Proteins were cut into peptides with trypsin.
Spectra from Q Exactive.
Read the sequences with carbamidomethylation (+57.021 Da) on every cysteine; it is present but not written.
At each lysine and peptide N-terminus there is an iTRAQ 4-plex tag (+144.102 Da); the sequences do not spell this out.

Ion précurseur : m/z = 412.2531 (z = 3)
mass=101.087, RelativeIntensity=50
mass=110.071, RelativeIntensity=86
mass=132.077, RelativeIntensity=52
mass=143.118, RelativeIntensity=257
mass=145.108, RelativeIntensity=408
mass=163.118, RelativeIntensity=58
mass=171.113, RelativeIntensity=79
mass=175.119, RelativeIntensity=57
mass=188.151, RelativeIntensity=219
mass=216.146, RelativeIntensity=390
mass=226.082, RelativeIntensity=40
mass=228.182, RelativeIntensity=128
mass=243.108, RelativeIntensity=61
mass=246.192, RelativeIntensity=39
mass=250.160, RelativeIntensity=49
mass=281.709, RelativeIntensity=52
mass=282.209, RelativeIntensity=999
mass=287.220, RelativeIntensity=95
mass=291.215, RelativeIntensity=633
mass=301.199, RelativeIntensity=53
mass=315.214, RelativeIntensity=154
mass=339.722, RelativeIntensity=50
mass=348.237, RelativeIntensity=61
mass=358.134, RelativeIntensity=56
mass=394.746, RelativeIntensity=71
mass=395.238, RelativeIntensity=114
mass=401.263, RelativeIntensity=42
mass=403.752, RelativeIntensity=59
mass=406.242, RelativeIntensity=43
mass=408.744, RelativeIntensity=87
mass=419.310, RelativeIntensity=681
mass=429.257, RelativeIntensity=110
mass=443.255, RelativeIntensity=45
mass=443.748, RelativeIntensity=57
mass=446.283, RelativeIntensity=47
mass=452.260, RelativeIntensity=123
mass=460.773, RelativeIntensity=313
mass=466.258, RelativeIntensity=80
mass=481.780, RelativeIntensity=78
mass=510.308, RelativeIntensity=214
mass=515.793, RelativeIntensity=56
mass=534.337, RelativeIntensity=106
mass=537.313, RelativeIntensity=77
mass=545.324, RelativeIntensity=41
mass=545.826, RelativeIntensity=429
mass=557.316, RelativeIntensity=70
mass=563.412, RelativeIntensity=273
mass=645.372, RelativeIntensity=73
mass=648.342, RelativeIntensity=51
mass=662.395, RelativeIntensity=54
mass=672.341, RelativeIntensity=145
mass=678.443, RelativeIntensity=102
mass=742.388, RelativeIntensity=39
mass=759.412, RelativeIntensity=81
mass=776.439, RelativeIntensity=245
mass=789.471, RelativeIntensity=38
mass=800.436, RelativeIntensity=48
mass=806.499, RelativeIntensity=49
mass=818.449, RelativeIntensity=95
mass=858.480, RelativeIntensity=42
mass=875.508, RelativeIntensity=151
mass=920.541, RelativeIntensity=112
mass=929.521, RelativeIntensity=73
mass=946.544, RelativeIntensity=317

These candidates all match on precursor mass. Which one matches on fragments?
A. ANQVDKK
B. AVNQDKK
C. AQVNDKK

B fits best. b and y ions with a match: 9 for A, 15 for B and 10 for C.

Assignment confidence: 99%
Fragment annotation:
cleaved tag: 145.108
a1: 188.151
b1: 216.146
int. NQ: 243.108
y2++: 282.209
a2: 287.220
y1: 291.215
b2: 315.214
y3++: 339.722
int. NQD: 358.134
y4-H2O++: 394.746
y4-NH3++: 395.238
a3: 401.263
y4++: 403.752
b3: 429.257
y5-NH3++: 452.260
y5++: 460.773
y6++: 510.308
b4: 557.316
y2: 563.412
b5: 672.341
y3: 678.443
y4-NH3: 789.471
y4: 806.499
y5: 920.541